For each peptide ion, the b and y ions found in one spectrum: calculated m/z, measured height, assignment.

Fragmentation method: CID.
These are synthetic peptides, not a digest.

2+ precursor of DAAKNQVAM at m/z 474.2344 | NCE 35
[150.058,29] "y1"|[187.071,14] "b2"
[221.095,50] "y2"|[258.108,9] "b3"
[314.656,2] "b6^2"|[320.164,5] "y3"
[364.190,29] "b7^2"|[381.202,11] "y7^2"
[386.203,20] "b4"|[399.709,100] "b8^2"
[416.721,3] "y8^2"|[448.222,3] "y4"
[562.265,11] "y5"|[628.305,15] "b6"
[690.360,22] "y6"|[727.373,94] "b7"
[761.397,28] "y7"|[798.410,86] "b8"

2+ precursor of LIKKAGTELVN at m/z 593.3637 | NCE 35
[227.175,16] "b2"|[232.129,7] "y2"
[345.213,3] "y3"|[355.270,3] "b3"
[356.739,1] "b7^2"|[421.261,4] "b8^2"
[474.256,4] "y4"|[477.803,9] "b9^2"
[480.280,44] "y9^2"|[483.365,11] "b4"
[527.337,100] "b10^2"|[536.822,27] "y10^2"
[554.402,16] "b5"|[575.304,21] "y5"
[611.424,6] "b6"|[632.325,3] "y6"
[703.362,15] "y7"|[712.472,9] "b7"
[831.457,21] "y8"|[841.514,16] "b8"
[954.598,20] "b9"|[959.552,24] "y9"
[1053.667,17] "b10"

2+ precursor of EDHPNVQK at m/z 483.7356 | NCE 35
[147.113,6] "y1"|[240.098,4] "b4^2"
[245.077,1] "b2"|[275.171,4] "y2"
[346.654,4] "b6^2"|[361.701,89] "y6^2"
[374.240,3] "y3"|[382.136,37] "b3"
[410.683,3] "b7^2"|[419.214,18] "y7^2"
[488.283,3] "y4"|[585.336,100] "y5"
[593.231,3] "b5"|[692.300,5] "b6"
[722.394,5] "y6"|[820.358,14] "b7"

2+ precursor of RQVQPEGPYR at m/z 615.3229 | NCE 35
[175.119,2] "y1"|[338.182,1] "y2"
[384.235,3] "b3"|[398.209,1] "b7^2"
[435.235,2] "y3"|[492.257,100] "y4"
[512.294,26] "b4"|[528.267,2] "b9^2"
[718.352,13] "y6"|[738.389,87] "b6"
[795.411,10] "b7"|[846.410,4] "y7"
[945.479,8] "y8"|[1055.527,12] "b9"
[1073.537,14] "y9"

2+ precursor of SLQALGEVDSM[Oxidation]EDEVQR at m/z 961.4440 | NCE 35
[303.178,9] "y2"|[329.182,4] "b3"
[400.219,10] "b4"|[402.246,17] "y3"
[513.303,18] "b5"|[531.289,14] "y4"
[570.325,6] "b6"|[646.315,17] "y5"
[699.367,20] "b7"|[761.838,3] "y13^2"
[775.358,22] "y6"|[797.357,11] "y14^2"
[798.436,35] "b8"|[861.386,25] "y15^2"
[913.463,14] "b9"|[917.928,2] "y16^2"
[922.393,14] "y7"|[1000.495,5] "b10"
[1009.425,41] "y8"|[1124.452,100] "y9"
[1147.530,8] "b11"|[1223.521,50] "y10"
[1276.573,8] "b12"|[1352.563,20] "y11"
[1391.599,17] "b13"|[1409.585,93] "y12"
[1520.642,11] "b14"|[1522.669,20] "y13"
[1593.706,11] "y14"|[1619.710,12] "b15"
[1747.769,9] "b16"

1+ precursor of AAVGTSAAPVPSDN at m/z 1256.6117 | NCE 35
[400.219,1] "b5"|[432.173,37] "y4"
[487.251,2] "b6"|[531.241,2] "y5"
[558.288,4] "b7"|[628.294,96] "y6"
[629.325,26] "b8"|[699.331,35] "y7"
[726.378,7] "b9"|[770.368,6] "y8"
[825.446,100] "b10"|[857.400,5] "y9"
[922.499,2] "b11"|[958.448,2] "y10"
[1009.531,5] "b12"|[1015.469,15] "y11"
[1114.537,9] "y12"|[1124.558,20] "b13"
[1185.575,2] "y13"

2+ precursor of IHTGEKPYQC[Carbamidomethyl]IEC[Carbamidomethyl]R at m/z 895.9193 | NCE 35
[251.150,2] "b2"|[335.150,8] "y2"
[352.198,5] "b3"|[464.192,3] "y3"
[538.262,11] "b5"|[577.276,2] "y4"
[627.292,3] "y9^2"|[666.357,13] "b6"
[720.324,5] "y11^2"|[737.307,7] "y5"
[763.410,1] "b7"|[770.848,46] "y12^2"
[839.377,18] "y13^2"|[865.365,14] "y6"
[926.473,2] "b8"|[1028.429,3] "y7"
[1054.532,3] "b9"|[1125.482,100] "y8"
[1214.562,1] "b10"|[1253.577,17] "y9"
[1327.646,2] "b11"|[1382.619,2] "y10"
[1439.641,16] "y11"|[1456.689,7] "b12"
[1540.688,13] "y12"

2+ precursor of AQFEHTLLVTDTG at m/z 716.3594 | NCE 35
[292.114,2] "y3"|[393.162,21] "y4"
[470.748,4] "b8^2"|[492.230,9] "y5"
[520.282,11] "b9^2"|[570.806,6] "b10^2"
[605.314,5] "y6"|[613.273,2] "b5"
[616.812,2] "y11^2"|[628.320,18] "b11^2"
[678.843,75] "b12^2"|[680.841,6] "y12^2"
[827.405,8] "b7"|[940.489,25] "b8"
[956.505,2] "y9"|[1039.557,100] "b9"
[1085.547,1] "y10"|[1140.605,13] "b10"
[1232.616,1] "y11"|[1255.632,5] "b11"

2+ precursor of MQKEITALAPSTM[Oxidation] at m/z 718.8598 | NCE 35
[267.101,4] "y2"|[354.133,2] "y3"
[451.186,79] "y4"|[458.252,2] "b8^2"
[517.244,2] "b4"|[522.223,81] "y5"
[585.813,2] "b11^2"|[630.328,11] "b5"
[635.307,13] "y6"|[636.337,4] "b12^2"
[653.340,1] "y12^2"|[706.344,5] "y7"
[731.376,7] "b6"|[802.413,17] "b7"
[807.392,11] "y8"|[915.497,84] "b8"
[920.476,1] "y9"|[986.534,100] "b9"
[1049.518,2] "y10"|[1083.587,2] "b10"
[1170.619,2] "b11"|[1177.613,4] "y11"
[1271.666,4] "b12"